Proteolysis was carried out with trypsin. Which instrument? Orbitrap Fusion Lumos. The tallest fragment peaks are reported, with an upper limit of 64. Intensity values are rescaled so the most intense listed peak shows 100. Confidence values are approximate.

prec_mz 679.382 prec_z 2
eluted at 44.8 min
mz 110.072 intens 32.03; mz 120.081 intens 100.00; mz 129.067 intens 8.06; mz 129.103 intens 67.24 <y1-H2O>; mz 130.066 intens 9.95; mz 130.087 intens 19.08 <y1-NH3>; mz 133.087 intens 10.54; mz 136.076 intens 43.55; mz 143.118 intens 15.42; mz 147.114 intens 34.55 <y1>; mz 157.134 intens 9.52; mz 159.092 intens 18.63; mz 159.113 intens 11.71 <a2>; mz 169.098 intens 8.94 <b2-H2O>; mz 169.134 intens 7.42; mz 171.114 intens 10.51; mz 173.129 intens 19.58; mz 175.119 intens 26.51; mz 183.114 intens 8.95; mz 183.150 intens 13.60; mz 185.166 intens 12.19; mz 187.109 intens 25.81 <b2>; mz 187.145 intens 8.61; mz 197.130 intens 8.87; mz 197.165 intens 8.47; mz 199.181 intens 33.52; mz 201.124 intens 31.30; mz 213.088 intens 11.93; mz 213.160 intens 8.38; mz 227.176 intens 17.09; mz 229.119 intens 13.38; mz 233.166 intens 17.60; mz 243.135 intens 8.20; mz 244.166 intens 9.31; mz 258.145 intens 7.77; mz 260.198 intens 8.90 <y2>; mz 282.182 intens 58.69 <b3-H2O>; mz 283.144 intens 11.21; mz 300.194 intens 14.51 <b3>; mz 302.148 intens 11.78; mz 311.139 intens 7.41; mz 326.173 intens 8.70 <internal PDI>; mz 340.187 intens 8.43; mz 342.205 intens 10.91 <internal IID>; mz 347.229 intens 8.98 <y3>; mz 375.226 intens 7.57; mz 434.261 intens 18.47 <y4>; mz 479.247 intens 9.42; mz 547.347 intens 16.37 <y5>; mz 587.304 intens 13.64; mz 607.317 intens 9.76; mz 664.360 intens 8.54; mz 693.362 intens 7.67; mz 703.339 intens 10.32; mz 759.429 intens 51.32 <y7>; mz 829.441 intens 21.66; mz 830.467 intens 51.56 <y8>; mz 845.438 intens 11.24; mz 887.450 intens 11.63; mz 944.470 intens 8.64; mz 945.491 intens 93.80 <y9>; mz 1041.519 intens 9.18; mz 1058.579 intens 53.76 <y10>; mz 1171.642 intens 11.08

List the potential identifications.
VSIIDAPDISSLK, firm